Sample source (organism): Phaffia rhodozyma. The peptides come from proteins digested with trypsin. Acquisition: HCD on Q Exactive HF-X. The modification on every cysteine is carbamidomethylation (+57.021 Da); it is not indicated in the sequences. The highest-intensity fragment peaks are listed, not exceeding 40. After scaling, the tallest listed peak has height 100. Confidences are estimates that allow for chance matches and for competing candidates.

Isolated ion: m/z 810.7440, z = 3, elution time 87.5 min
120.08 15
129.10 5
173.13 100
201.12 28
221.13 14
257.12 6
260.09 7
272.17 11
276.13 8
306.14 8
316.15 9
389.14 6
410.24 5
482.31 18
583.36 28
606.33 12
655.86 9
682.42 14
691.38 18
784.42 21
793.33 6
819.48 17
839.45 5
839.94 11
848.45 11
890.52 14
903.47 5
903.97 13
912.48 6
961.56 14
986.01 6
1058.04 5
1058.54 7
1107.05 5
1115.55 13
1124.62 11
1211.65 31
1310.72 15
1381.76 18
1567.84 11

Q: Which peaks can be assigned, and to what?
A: y2 (272.17), y4 (482.31), y5 (583.36), y6 (682.42), y7 (819.48), y7^2+ (410.24), y8 (890.52), y9 (961.56), y10 (1124.62), y11 (1211.65), y11^2+ (606.33), y12 (1310.72), y12^2+ (655.86), y13 (1381.76), y13^2+ (691.38), y14 (1567.84), y14^2+ (784.42), y15^2+ (848.45), y16^2+ (912.48), y17^2+ (986.01), y19^2+ (1058.04), y20^2+ (1115.55), b2 (201.12), b3 (316.15), y15-H2O^2+ (839.45), y15-NH3^2+ (839.94), y16-H2O^2+ (903.47), y16-NH3^2+ (903.97), y20-NH3^2+ (1107.05), a2 (173.13), QQ internal (257.12), DGS internal (260.09), FQ internal (276.13), YAA internal (306.14), imm F (120.08), y19^2+ M+1 (1058.54)

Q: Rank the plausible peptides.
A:
  TVDGSFQQWAVSYAAHVTPIPR	99%